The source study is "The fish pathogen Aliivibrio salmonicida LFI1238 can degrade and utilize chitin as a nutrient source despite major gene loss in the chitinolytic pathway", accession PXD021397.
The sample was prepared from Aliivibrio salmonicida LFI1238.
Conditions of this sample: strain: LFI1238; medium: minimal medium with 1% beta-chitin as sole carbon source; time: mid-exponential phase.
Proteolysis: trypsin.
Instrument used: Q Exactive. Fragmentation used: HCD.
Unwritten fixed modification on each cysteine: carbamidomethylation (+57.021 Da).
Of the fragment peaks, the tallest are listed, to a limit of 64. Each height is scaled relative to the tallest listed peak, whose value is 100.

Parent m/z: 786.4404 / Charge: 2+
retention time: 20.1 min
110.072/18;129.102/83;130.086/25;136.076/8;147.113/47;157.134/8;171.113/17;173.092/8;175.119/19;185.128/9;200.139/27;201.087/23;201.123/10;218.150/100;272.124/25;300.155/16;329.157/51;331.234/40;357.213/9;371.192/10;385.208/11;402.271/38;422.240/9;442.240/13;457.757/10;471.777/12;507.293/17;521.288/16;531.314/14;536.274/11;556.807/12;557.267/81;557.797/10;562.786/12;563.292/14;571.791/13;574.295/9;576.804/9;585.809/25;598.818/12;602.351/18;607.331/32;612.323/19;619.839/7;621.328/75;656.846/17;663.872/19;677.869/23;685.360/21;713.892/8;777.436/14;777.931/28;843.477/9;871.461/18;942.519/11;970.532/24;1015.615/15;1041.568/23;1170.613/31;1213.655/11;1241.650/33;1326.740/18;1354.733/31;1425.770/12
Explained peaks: 147.113: y1 | 218.150: y2 | 331.234: y3 | 402.271: y4 | 531.314: y5 | 602.351: y6 | 1015.615: y10 | 329.157: b3 | 442.240: b4 | 557.267: b5 | 685.360: b6 | 871.461: b8 | 970.532: b9 | 1041.568: b10 | 521.288: b10 2+ | 1170.613: b11 | 585.809: b11 2+ | 1241.650: b12 | 621.328: b12 2+ | 1354.733: b13 | 677.869: b13 2+ | 1425.770: b14 | 129.102: y1-H2O | 130.086: y1-NH3 | 200.139: y2-H2O | 201.123: y2-NH3 | 576.804: b11-H2O 2+ | 612.323: b12-H2O 2+ | 1213.655: a12 | 1326.740: a13 | 777.436: precursor-H2O 2+ | 777.931: precursor-NH3 2+ | 157.134: int. AI-CO | 171.113: int. VA | 173.092: int. AE-CO | 185.128: int. AI | 201.087: int. AE | 272.124: int. AEA | 300.155: int. VAE | 357.213: int. IDK | 371.192: int. VAEA | 385.208: int. AEAI
Candidate: RGDIDKSVVAEAIAK [confident, 99%]
Elemental formula: C67H118N20O23
Calculated mass: 1570.8679 Da
Matched intensity: 80%
Bonds covered: 11 of 14
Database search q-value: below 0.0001
Source protein: Pyruvate dehydrogenase E1 component (aceE, B6ELF6)
Organism: Aliivibrio salmonicida